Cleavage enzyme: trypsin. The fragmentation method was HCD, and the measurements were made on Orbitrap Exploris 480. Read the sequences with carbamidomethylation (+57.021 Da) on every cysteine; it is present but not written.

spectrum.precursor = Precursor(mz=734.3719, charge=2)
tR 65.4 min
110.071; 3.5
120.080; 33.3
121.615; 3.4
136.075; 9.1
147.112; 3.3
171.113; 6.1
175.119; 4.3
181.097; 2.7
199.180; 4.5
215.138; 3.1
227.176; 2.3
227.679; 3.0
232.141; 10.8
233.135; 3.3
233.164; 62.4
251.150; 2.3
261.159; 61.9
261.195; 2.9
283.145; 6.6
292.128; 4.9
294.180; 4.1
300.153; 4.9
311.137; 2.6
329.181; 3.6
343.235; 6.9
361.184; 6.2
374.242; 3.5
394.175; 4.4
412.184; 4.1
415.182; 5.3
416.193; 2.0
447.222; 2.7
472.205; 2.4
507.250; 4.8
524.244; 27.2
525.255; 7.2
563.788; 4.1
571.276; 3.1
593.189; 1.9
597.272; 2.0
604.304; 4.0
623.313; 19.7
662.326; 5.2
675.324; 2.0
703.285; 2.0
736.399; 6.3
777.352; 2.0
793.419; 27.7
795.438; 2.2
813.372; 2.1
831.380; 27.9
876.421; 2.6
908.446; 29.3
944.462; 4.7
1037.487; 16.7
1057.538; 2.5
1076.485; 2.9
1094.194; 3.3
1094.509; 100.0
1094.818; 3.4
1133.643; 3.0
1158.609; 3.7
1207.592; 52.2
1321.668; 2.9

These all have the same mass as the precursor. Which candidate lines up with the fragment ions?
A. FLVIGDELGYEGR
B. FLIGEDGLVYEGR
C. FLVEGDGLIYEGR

B: FLIGEDGLVYEGR. How many b and y ions does each candidate match? 7 for A, 15 for B and 7 for C.

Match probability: 0.99
Annotated peaks:
| m/z | ion |
|---|---|
| 1094.509 | y10 |
| 233.164 | a2 |
| 261.159 | b2 |
| 1207.592 | y11 |
| 120.080 | imm(F) |
| 908.446 | y8 |
| 793.419 | y7 |
| 524.244 | y4 |
| 623.313 | y5 |
| 1037.487 | y9 |
| 232.141 | y2 |
| 136.075 | imm(Y) |
| 736.399 | y6 |
| 361.184 | y3 |
| 171.113 | internal IG |
| 415.182 | internal IGED |
| 300.153 | internal IGE |
| 199.180 | internal LI-CO |
| 175.119 | y1 |
| 604.304 | y11²⁺ |
| 374.242 | b3 |
| 1076.485 | y10-H2O |
| 227.176 | internal LI |
| 675.324 | b6 |